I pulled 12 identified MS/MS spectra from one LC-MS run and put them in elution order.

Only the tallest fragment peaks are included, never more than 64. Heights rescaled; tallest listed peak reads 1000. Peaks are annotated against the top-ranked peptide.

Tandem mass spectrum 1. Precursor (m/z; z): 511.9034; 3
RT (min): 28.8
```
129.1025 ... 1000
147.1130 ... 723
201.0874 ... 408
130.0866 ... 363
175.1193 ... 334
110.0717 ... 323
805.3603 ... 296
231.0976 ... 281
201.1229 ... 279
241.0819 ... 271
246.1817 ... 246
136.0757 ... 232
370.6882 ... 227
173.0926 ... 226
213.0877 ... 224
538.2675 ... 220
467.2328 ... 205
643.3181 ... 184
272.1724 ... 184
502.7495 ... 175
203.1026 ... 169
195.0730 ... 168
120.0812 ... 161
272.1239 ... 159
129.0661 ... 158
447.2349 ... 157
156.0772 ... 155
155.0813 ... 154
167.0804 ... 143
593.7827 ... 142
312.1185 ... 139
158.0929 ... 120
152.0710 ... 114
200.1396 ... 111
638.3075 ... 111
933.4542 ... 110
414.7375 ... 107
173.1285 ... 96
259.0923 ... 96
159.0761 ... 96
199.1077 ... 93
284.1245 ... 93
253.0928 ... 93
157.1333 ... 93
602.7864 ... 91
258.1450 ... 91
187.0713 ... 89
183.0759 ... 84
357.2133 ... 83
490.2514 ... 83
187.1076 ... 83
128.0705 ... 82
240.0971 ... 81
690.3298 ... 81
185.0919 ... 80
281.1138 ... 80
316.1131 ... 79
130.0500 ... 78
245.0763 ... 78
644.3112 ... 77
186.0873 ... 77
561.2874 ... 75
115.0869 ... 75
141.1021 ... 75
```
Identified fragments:
ion	m/z
y1	147.11
y2	246.18
y4	490.25
y5	561.29
y6	690.33
y7	805.36
y8	933.45
y8 2+	467.23
y9 2+	502.75
y10 2+	538.27
y11 2+	602.79
y12 2+	638.31
b2	259.09
y1-H2O	129.10
y1-NH3	130.09
y3-H2O	357.21
y11-H2O 2+	593.78
b2-H2O	241.08
b3-H2O	312.12
a2	231.10
internal-AEA	272.12
internal-DEA	316.11
Possible identities:
#1 EEAEAAKDEADEVK, 99%
From protein: Tropomyosin isoforms c/e (lev-11, Q27249) | Species: Caenorhabditis elegans

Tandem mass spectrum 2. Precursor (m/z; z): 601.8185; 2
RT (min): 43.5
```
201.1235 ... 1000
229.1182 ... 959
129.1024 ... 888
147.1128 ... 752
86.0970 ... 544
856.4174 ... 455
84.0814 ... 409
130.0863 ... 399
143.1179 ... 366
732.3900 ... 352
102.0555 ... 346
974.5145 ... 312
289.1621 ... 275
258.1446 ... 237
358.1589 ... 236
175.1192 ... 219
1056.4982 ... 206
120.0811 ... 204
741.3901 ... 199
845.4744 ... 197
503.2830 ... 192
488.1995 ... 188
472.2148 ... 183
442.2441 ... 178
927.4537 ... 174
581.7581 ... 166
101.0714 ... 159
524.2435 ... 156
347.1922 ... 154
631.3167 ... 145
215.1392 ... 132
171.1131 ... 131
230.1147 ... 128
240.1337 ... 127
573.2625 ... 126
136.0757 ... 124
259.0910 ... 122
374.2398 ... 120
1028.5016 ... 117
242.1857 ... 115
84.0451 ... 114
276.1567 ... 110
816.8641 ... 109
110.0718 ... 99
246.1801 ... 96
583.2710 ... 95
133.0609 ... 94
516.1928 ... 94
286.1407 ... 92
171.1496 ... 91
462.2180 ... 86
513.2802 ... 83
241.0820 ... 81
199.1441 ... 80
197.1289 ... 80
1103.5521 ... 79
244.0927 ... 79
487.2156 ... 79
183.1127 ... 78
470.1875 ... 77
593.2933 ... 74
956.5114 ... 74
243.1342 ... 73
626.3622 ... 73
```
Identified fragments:
ion	m/z
y1	147.11
y2	246.18
y3	374.24
y4	503.28
y6	732.39
y7	845.47
y8	974.51
y9	1103.55
b2	229.12
b3	358.16
y1-H2O	129.10
y1-NH3	130.09
y8-H2O	956.51
a2	201.12
internal-TQEQ	487.22
Imm-E-H2O	84.05
Imm-K-NH3	84.08
Imm-L/I	86.10
Imm-Q	101.07
Imm-E	102.06
Possible identities:
#1 VEELTQEQVK, 99%
From protein: Transmembrane protein 65 (tag-321, Q95QS6) | Species: Caenorhabditis elegans
Further peaks fit a co-eluting peptide: RLGDALDDAEK/2 at m/z 601.81, with y2 276.16, y3 347.19, b4 442.24, y4 462.22, b5 513.28, b6 626.36, b7 741.39, b8 856.42, b9 927.45, b10 1056.50

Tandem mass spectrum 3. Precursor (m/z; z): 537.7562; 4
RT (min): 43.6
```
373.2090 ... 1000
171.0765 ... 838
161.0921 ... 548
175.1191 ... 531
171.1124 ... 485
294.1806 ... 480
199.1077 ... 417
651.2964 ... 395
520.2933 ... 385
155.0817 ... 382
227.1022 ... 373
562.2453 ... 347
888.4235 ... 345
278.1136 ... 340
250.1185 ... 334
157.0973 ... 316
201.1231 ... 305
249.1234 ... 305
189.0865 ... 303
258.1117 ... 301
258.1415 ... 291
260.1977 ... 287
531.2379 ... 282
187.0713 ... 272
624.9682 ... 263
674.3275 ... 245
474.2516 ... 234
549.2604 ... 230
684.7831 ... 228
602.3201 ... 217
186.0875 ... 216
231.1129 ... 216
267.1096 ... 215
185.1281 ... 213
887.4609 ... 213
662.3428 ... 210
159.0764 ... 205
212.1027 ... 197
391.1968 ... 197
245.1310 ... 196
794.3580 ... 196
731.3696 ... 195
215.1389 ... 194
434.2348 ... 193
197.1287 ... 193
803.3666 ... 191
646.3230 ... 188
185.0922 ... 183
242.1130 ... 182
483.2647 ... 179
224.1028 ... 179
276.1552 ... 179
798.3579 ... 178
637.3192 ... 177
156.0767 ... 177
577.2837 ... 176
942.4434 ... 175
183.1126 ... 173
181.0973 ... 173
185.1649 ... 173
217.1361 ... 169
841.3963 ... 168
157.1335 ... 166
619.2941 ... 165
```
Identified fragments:
ion	m/z
y2	276.16
y3	373.21
y4	474.25
y5	637.32
y7	887.46
y9 2+	577.28
y11 2+	674.33
y13 2+	803.37
y15 2+	888.42
y16 3+	624.97
b2	189.09
y2-H2O	258.14
y13-H2O 2+	794.36
b2-H2O	171.08
b3-H2O	258.11
a2	161.09
internal-SPG-H2O	224.10
internal-SPG	242.11
Possible identities:
#1 STSPGLEEGHHEHLYTPEK, 99%
From protein: Innexin-3 (inx-3, Q19746) | Species: Caenorhabditis elegans

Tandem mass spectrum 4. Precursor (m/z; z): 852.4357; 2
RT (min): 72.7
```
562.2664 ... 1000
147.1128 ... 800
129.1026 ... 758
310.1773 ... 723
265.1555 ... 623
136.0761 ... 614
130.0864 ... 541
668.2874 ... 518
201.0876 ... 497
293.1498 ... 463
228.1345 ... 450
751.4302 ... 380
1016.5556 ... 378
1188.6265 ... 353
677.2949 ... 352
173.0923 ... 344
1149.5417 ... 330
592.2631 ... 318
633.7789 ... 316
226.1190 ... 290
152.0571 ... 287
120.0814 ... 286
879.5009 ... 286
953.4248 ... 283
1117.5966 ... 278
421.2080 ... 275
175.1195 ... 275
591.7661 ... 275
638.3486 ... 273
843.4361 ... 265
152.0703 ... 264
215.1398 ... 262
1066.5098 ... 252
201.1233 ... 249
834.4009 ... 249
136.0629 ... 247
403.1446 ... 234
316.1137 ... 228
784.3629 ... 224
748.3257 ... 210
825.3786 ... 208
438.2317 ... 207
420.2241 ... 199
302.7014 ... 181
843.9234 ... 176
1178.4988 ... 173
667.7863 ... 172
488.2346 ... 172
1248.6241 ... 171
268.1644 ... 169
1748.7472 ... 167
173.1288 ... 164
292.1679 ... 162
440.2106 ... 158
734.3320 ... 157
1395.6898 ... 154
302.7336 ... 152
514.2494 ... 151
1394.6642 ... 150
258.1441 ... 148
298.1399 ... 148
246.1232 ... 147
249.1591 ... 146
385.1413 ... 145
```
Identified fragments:
ion	m/z
y1	147.11
y2	310.18
y3	438.23
y5	638.35
y6	751.43
y7	879.50
y8	1016.56
y9	1117.60
y10	1188.63
b2	201.09
b3	316.11
b4	403.14
b8	825.38
b9	953.42
b10	1066.51
b13	1394.66
y1-H2O	129.10
y1-NH3	130.09
y2-NH3	293.15
y3-H2O	420.22
y3-NH3	421.21
b4-H2O	385.14
b11-H2O	1149.54
b12-H2O	1248.62
a2	173.09
precursor-H2O 2+	843.44
precursor-NH3 2+	843.92
internal-SL-CO	173.13
internal-SL	201.12
internal-LT	215.14
internal-VQ	228.13
Imm-Y	136.08
Possible identities:
#1 AEDSLATHQLTVQYK, 99%
From protein: Transcriptional activator plp-1 (plp-1, Q94230) | Species: Caenorhabditis elegans

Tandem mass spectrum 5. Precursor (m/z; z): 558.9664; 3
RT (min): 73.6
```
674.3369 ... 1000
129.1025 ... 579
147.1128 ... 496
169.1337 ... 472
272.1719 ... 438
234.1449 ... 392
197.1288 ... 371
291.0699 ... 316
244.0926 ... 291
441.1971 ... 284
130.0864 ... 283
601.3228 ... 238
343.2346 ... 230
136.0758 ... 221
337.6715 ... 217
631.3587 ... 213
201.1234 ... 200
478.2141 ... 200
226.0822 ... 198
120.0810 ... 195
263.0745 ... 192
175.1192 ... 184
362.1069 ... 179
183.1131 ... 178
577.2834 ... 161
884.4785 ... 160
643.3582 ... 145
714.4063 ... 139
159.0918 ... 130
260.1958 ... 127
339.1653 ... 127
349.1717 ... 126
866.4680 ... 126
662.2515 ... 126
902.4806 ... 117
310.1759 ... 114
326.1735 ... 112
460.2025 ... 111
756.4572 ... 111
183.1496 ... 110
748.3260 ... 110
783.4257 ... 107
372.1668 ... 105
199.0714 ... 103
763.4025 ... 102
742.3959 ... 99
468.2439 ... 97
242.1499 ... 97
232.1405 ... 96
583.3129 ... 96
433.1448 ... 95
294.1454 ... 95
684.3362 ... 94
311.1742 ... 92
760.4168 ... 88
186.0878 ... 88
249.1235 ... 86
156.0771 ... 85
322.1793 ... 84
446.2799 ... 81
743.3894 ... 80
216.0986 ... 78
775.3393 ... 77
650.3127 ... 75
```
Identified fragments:
ion	m/z
y1	147.11
y2	234.14
y3	349.17
y4	478.21
y5	577.28
y6	674.34
y6 2+	337.67
b5	601.32
b6	714.41
b8	902.48
y1-H2O	129.10
y1-NH3	130.09
y4-H2O	460.20
b5-H2O	583.31
b7-H2O	783.43
b8-H2O	884.48
a3	343.23
internal-PVE	326.17
internal-PVED	441.20
Possible identities:
#1 KLEETLSTVPVEDSK, 99%
From protein: Nuclear anchorage protein 1 (anc-1, Q9N4M4) | Species: Caenorhabditis elegans

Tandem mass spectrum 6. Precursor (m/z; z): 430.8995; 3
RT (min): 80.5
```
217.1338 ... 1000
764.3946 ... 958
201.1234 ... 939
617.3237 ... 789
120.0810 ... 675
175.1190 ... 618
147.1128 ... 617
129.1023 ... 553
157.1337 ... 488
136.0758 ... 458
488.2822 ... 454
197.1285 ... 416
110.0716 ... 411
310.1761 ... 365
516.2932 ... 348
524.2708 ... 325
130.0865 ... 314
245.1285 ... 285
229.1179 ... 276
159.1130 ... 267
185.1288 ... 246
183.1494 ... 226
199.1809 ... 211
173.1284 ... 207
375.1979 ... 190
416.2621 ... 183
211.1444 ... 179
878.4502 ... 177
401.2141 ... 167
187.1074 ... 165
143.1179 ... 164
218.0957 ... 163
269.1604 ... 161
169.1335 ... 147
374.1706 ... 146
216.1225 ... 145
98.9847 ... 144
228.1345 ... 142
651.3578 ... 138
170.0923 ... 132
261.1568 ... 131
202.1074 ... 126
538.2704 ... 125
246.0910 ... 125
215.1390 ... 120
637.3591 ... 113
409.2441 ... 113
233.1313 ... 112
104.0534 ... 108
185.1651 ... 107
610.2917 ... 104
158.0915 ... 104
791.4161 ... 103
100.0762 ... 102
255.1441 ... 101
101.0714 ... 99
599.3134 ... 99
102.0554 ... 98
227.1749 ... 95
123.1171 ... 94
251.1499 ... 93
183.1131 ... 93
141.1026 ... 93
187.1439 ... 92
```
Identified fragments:
ion	m/z
y2	269.16
y7	791.42
y8	878.45
b2	185.13
y2-H2O	251.15
a2	157.13
Imm-Q	101.07
Imm-H	110.07
Possible identities:
#1 LADISSGQHLHI, 90%
From protein: V-type proton ATPase 116 kDa subunit a 4 (vha-7, B2MZD0) | Species: Caenorhabditis elegans

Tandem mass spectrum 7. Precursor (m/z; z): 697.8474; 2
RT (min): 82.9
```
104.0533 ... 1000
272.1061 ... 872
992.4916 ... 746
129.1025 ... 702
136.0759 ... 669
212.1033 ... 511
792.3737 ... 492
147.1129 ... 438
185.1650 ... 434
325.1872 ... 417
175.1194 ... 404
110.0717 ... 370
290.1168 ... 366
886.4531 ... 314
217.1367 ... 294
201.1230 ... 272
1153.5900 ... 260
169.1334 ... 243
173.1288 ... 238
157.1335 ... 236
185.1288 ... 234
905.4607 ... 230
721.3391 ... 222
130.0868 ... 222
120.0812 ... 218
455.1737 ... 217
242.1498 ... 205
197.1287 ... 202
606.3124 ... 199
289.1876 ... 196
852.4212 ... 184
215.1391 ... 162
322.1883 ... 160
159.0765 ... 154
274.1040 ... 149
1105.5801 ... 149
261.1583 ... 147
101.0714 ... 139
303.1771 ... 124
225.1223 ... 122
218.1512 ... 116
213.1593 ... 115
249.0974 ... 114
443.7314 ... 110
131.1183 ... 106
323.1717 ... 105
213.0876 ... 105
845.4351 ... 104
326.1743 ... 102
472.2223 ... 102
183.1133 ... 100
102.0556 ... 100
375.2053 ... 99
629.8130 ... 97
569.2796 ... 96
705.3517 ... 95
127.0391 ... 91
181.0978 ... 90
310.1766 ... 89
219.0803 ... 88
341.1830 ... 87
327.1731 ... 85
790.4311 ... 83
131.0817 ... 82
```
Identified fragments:
ion	m/z
y1	147.11
y2	218.15
y3	289.19
y6	606.31
y7	721.34
y8	792.37
y9	905.46
y10	992.49
y11	1105.58
b2	159.08
b3	290.12
y1-H2O	129.10
y1-NH3	130.09
y2-NH3	201.12
b3-H2O	272.11
b5-H2O	472.22
a2	131.08
Imm-E	102.06
Imm-M	104.05
Possible identities:
#1 ASMISIADTSEAAK, 99%
From protein: Serine/threonine-protein kinase akt-1 (akt-1, Q17941) | Species: Caenorhabditis elegans

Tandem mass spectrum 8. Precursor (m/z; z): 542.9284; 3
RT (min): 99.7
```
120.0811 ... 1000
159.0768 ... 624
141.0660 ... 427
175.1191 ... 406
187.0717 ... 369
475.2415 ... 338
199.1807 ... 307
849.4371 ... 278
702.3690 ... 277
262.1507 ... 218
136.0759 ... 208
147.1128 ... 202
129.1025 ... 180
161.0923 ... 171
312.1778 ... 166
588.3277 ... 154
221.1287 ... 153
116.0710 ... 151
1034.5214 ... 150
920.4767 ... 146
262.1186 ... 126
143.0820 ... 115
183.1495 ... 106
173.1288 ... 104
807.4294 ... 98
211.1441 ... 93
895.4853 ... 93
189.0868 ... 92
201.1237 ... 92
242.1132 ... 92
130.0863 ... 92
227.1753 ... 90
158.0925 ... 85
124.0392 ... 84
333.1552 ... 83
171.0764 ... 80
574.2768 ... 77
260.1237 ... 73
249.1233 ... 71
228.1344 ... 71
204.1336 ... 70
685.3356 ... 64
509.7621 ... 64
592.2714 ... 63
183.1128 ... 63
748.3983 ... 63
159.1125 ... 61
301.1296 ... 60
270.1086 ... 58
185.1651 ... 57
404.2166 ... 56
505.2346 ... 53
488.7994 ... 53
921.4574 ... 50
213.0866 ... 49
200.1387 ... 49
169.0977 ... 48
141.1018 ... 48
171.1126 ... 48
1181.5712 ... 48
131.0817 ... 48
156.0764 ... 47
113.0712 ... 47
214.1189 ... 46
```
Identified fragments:
ion	m/z
y1	175.12
y2	312.18
y3	475.24
y4	588.33
y5	702.37
y6	849.44
y7	920.48
y8	1034.52
b2	187.07
y1-NH3	158.09
y5-NH3	685.34
b3-H2O	270.11
a2	159.08
a3	260.12
internal-NI-CO	200.14
internal-TF-CO	221.13
internal-NI	228.13
internal-TF	249.12
internal-FN	262.12
internal-YH	301.13
internal-FNA	333.16
Imm-F	120.08
Imm-Y	136.08
Possible identities:
#1 GETGTFNAFNIYHR, 99%
From protein: Calponin-homology (CH) domain-containing protein (fln-1, U4PBJ9) | Species: Caenorhabditis elegans

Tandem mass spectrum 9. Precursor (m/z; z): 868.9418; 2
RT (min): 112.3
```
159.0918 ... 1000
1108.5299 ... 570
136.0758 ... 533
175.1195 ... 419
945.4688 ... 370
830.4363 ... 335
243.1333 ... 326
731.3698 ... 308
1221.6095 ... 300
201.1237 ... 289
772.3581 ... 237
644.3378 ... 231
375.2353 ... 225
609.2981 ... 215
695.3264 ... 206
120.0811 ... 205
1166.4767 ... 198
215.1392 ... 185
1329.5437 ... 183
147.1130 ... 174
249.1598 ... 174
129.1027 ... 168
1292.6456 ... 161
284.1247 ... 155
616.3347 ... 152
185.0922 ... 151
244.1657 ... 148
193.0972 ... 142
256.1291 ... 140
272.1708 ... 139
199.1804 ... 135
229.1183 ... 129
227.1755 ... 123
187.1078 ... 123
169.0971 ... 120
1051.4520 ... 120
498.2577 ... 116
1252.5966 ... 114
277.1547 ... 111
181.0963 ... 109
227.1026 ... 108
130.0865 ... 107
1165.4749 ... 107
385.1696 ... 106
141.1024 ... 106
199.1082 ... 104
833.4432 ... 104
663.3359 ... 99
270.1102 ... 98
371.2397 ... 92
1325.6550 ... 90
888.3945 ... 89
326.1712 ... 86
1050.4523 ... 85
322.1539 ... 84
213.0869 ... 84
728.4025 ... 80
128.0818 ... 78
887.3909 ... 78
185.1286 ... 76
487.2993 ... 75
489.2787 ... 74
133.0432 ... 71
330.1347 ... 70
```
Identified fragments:
ion	m/z
y1	175.12
y3	375.24
y6	644.34
y7	731.37
y8	830.44
y9	945.47
y10	1108.53
y11	1221.61
y12	1292.65
b2	243.13
b3-H2O	326.17
b5-H2O	498.26
a2	215.14
internal-PGD	270.11
Imm-Y	136.08
Possible identities:
#1 LETTALYDVSPGDSIR, 99%
From protein: CUB-like domain-containing protein (CELE_F35E12.6, O02358) | Species: Caenorhabditis elegans
Further peaks fit a co-eluting peptide: GYWYDYDYPSSYR/2 at m/z 867.86, with y5 609.30, y6 772.36, y7 887.39, y8 1050.45, y9 1165.47

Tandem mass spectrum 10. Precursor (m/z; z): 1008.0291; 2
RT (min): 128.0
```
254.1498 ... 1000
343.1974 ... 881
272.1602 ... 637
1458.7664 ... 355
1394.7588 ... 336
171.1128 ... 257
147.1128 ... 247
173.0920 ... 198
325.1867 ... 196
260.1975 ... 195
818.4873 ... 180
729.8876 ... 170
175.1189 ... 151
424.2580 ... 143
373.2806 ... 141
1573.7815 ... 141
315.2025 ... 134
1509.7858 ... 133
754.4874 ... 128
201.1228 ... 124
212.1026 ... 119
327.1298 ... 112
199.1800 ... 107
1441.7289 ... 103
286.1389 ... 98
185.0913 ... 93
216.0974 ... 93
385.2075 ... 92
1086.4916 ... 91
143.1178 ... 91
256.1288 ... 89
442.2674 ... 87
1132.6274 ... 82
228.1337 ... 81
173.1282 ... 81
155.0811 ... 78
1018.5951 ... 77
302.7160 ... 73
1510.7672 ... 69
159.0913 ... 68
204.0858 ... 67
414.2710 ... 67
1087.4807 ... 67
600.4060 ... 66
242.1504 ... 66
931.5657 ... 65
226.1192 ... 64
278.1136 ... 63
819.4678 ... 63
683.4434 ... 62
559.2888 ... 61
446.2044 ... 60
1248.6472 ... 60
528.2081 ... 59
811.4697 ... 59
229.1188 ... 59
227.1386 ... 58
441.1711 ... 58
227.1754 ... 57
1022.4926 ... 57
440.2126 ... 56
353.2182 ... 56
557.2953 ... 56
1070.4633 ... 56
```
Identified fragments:
ion	m/z
y1	147.11
y2	260.20
y3	373.28
y5	600.41
y7	818.49
y8	931.57
y9	1018.60
y10	1132.63
y13	1458.77
y13 2+	729.89
y14	1573.78
b2	173.09
b3	272.16
b4	343.20
b5	442.27
b6	557.30
y6-CH4SO	683.44
y7-CH4SO	754.49
y13-CH4SO	1394.76
y13-NH3	1441.73
y14-CH4SO	1509.79
b2-H2O	155.08
b3-H2O	254.15
b4-H2O	325.19
b5-H2O	424.26
a4	315.20
a5	414.27
internal-VA-CO	143.12
internal-VA	171.11
internal-TV-CO	173.13
internal-II-CO	199.18
internal-TV	201.12
internal-PN	212.10
internal-II	227.18
internal-NI	228.13
internal-AVD	286.14
internal-DPN	327.13
internal-VAVD	385.21
internal-PNDN	441.17
internal-IAM[Oxidation]N	446.20
internal-PNDNS	528.21
Possible identities:
#1 ATVAVDPNDNSIAM[Oxidation]NIIIK, 99%
From protein: Probable coatomer subunit gamma (copg-1, Q22498) | Species: Caenorhabditis elegans

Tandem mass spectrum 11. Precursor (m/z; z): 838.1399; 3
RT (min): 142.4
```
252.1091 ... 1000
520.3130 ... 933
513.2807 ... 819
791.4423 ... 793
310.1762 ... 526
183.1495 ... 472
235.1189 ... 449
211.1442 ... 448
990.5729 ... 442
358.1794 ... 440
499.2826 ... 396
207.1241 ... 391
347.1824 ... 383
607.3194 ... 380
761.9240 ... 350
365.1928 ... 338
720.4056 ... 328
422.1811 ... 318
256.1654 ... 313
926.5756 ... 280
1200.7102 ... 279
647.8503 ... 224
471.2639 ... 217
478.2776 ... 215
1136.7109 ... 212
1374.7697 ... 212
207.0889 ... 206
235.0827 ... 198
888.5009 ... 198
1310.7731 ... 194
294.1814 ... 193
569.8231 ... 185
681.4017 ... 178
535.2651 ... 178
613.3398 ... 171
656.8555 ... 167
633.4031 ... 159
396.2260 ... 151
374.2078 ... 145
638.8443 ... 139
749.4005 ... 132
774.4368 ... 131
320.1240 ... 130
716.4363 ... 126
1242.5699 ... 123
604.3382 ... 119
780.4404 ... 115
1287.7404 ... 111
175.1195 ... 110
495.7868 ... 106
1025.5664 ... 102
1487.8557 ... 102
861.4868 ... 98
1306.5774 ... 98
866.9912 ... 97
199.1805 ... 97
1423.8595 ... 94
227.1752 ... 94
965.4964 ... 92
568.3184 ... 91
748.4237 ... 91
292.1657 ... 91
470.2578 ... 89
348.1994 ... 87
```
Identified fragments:
ion	m/z
y2	310.18
y4	520.31
y5	633.40
y6	780.44
y8	990.57
y8 2+	495.79
y10	1200.71
y11	1287.74
y12	1374.77
y13	1487.86
y15 2+	861.49
b2	252.11
b3	365.19
b4	478.28
b5	607.32
b6	720.41
b7	791.44
b7 2+	396.23
b8	888.50
b9 2+	513.28
b10 2+	569.82
b11 2+	613.34
b12 2+	656.86
b14 2+	761.92
b16 2+	866.99
y2-H2O	292.17
y6-CH4SO	716.44
y8-CH4SO	926.58
y10-CH4SO	1136.71
y12-CH4SO	1310.77
y13-CH4SO	1423.86
b2-NH3	235.08
b3-H2O	347.18
b11-H2O 2+	604.34
b12-H2O 2+	647.85
internal-PL-CO	183.15
internal-LL-CO	199.18
internal-PH-CO	207.12
internal-PL	211.14
internal-LL	227.18
internal-PH	235.12
internal-PIM[Oxidation]	358.18
internal-PIY	374.21
internal-LPIM[Oxidation]	471.26
internal-PLPIM[Oxidation]	568.32
internal-PLPIM[Oxidation]L	681.40
Possible identities:
#1 HNLLEIAPHLSSPLPIM[Oxidation]LPIYK, 99%
From protein: Probable glycerol-3-phosphate dehydrogenase, mitochondrial (gpdh-3, P90795) | Species: Caenorhabditis elegans

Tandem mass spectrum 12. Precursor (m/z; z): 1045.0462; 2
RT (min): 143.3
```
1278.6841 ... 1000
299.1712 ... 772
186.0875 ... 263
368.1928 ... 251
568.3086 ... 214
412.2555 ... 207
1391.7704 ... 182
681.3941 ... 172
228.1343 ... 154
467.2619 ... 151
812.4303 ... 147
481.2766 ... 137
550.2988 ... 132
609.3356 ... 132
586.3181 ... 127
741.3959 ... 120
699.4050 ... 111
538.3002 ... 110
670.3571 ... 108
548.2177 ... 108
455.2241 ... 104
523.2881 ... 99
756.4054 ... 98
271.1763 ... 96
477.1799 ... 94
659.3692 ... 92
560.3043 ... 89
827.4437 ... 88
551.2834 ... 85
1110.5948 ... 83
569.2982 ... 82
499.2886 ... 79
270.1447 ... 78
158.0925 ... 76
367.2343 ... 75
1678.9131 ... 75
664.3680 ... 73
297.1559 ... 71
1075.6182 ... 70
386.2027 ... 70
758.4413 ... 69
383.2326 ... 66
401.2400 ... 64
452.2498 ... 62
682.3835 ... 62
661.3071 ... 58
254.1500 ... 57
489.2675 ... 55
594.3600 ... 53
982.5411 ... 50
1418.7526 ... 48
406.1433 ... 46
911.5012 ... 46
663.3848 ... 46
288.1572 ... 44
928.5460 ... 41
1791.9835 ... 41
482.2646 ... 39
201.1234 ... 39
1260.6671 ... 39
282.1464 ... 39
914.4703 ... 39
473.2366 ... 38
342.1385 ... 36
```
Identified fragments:
ion	m/z
y4	489.27
y5	560.30
y6	659.37
y7	758.44
y9	928.55
y10	1075.62
y13	1418.75
b2	228.13
b3	299.17
b3-NH3	282.15
a3	271.18
Possible identities:
#1 INAEGSVDDIFAVVVANLDK, 90%
From protein: Adenylate kinase isoenzyme 1 (F38B2.4, Q20140) | Species: Caenorhabditis elegans

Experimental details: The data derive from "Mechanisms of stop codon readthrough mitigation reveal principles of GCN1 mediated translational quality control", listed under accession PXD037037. The study covers Caenorhabditis elegans and Homo sapiens. The proteins were cleaved with trypsin. Instrument: Q Exactive HF, HCD.